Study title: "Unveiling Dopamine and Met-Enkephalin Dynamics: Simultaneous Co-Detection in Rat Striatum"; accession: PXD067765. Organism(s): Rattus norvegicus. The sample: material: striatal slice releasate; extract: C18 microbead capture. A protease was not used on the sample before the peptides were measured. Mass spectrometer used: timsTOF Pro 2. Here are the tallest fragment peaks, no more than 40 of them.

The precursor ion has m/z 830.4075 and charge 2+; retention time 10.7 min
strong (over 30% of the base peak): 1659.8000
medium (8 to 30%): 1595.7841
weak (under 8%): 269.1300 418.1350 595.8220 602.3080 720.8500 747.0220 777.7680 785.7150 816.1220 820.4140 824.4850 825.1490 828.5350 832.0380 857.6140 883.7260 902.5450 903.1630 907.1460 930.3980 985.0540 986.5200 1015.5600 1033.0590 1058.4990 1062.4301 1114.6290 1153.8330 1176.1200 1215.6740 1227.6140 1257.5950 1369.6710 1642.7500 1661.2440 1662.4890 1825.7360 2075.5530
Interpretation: (+42.01)-M(+15.99)NNQKQQKPTLSGQ
Estimated probability: 0.90
Mods: acetylation on the N-terminus and oxidation on M1 | Formula: C67H114N22O25S | Precursor mass error: -2.5 ppm | Matched intensity: 66% | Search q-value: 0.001 | Observed mass: 1658.800 Da | Order not fixed by the main ion series: M1-N3, P9-L11, S12-Q14
Labelled peaks:
- 602.31: y6
- 986.52: y9
- 1114.63: y10
- 418.14: b3
- 930.40: b7
- 1058.50: b8
- 1369.67: b11
- 1659.80: precursor